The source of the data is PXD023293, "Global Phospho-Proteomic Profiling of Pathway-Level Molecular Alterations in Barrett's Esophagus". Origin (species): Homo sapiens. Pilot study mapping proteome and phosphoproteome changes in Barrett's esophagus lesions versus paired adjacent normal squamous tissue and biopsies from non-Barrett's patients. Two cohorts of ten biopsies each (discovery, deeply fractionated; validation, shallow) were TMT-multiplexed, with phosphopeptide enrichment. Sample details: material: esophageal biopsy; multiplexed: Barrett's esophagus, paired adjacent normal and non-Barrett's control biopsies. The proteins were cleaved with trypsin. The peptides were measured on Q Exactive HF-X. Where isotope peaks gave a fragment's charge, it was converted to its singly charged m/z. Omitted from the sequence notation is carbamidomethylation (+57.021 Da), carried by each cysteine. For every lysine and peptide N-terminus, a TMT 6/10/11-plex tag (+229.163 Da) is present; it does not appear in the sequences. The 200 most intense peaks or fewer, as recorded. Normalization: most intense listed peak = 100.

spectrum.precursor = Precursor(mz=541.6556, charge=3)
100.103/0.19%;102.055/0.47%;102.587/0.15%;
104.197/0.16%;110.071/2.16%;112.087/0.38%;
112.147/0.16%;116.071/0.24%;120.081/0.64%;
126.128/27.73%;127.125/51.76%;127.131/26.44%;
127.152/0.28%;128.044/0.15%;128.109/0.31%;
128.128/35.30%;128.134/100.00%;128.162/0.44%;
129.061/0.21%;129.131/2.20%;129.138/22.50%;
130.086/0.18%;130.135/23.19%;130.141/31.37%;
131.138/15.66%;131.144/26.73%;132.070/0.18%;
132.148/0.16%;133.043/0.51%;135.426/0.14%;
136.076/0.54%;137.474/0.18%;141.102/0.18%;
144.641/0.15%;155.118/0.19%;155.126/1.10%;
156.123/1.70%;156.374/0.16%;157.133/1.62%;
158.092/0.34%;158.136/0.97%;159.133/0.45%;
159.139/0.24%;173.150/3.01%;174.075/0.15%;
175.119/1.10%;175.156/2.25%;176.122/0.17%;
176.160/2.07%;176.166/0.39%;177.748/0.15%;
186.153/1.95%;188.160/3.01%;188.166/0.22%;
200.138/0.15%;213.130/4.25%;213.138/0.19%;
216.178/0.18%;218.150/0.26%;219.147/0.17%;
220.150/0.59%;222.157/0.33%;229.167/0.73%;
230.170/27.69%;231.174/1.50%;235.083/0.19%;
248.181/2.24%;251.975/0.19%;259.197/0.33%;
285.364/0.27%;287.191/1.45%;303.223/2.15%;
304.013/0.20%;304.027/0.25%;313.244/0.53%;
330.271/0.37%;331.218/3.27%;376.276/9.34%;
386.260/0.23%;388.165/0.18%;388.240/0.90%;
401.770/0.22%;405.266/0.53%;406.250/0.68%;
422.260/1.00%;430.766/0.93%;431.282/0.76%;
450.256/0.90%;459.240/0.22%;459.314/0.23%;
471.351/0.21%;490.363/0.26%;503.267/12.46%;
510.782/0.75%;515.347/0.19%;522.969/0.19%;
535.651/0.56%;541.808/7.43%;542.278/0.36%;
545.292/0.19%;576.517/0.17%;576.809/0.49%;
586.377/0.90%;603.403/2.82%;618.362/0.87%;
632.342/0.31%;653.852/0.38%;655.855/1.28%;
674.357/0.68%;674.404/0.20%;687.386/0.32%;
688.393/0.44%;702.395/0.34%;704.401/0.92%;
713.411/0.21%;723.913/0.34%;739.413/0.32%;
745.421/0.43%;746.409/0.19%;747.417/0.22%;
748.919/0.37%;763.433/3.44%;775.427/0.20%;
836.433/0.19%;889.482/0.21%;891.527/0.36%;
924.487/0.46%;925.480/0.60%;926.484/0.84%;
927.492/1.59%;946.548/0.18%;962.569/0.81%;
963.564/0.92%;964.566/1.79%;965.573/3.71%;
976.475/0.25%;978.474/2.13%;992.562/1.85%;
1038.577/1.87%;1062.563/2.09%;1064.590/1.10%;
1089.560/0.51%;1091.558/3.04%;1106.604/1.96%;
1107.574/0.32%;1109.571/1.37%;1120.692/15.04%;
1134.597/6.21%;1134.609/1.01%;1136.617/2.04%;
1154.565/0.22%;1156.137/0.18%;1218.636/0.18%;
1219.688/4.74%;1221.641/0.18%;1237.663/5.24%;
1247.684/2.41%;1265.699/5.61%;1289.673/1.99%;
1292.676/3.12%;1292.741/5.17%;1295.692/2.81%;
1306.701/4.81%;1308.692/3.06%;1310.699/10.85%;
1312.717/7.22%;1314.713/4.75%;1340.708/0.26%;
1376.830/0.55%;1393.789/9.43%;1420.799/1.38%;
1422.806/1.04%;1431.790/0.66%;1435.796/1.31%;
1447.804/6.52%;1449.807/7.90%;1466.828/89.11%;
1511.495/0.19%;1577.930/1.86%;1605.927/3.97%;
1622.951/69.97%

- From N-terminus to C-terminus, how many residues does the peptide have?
  Its length is 8 residues.

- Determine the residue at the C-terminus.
  K (lysine).

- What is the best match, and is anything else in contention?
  {"TGDKCNLK": "99%"}

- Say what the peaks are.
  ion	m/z
tag reporter	126.128
tag reporter	127.125
tag reporter	127.131
tag reporter	128.128
tag reporter	128.134
tag reporter	129.131
tag reporter	129.138
tag reporter	130.135
tag reporter	130.141
tag reporter	131.138
tag reporter	131.144
tag reporter 13C	132.148
imm(C(cam))	133.043
tag ion	230.170
tag ion 13C	231.174
a1	303.223
b1	331.218
y1	376.276
b2	388.240
b4^2	430.766
y2-18	471.351
b3	503.267
b5^2	510.782
precursor-18^3	535.651
y3-17	586.377
y3	603.403
y6^2	618.362
y4-18	745.421
y4-17	746.409
y4	763.433
a6	1106.604
y5	1120.692
b6	1134.597
a7	1219.688
b7	1247.684
y7	1292.741
precursor	1622.951

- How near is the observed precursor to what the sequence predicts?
  Calculated m/z: 541.6549; error: +1.2 ppm.

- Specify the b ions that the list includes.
  b1, b2, b3, b4, b5, b6 and b7.